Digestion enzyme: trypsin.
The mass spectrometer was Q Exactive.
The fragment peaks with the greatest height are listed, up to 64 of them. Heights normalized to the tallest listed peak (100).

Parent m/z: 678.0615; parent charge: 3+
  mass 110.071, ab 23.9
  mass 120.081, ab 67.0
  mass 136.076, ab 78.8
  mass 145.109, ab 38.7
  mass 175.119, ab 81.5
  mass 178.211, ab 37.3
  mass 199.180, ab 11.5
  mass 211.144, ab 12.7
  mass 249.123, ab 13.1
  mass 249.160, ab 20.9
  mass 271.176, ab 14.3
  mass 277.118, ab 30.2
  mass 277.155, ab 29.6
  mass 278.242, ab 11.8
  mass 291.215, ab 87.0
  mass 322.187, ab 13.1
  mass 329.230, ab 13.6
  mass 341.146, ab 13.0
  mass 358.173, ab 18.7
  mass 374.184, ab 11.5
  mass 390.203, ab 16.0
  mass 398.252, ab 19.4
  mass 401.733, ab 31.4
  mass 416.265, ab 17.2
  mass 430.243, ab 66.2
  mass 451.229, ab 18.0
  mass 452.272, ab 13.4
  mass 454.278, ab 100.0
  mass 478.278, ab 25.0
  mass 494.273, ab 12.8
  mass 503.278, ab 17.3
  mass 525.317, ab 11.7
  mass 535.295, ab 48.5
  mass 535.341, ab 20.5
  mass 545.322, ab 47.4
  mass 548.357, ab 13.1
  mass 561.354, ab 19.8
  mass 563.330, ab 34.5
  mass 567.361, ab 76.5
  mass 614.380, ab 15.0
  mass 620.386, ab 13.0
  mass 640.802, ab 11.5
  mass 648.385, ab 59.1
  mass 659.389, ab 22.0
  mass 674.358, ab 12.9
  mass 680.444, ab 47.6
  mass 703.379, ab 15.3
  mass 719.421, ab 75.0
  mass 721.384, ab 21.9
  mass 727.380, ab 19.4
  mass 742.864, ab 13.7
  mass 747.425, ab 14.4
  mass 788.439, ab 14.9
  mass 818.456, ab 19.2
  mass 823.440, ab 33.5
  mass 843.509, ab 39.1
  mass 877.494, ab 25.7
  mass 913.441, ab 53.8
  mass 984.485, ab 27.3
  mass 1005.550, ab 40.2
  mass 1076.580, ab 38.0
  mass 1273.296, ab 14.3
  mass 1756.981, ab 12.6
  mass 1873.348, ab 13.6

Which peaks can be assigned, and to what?
y1 +K[iTRAQ4plex] 291.215
y2 +Y 454.278
y3 +L 567.361
y4 +L 680.444
y5 +Y 843.509
b3 +[iTRAQ4plex]-SFV 478.278
b4 +G 535.295
b5 +L 648.385
b6 +A 719.421
b8 +TG 877.494
b10 +AG 1005.550
b11 +A 1076.580
a5 620.386
int(LY-CO) 249.160
int(LY) 277.155
imm(F) 120.081
imm(Y) 136.076
intact tag 145.109

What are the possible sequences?
[iTRAQ4plex]-SFVGLATGAGALYLLYK[iTRAQ4plex]
Conf.: 0.99

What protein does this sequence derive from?
Armadillo repeat-containing protein 12 (Armc12, Q80X86), residues 17 to 33.

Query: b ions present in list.
b3, b4, b5, b6, b8, b10 and b11.

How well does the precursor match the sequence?
Error -1.1 ppm vs. calculated m/z 678.0622.

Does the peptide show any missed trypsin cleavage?
There are none.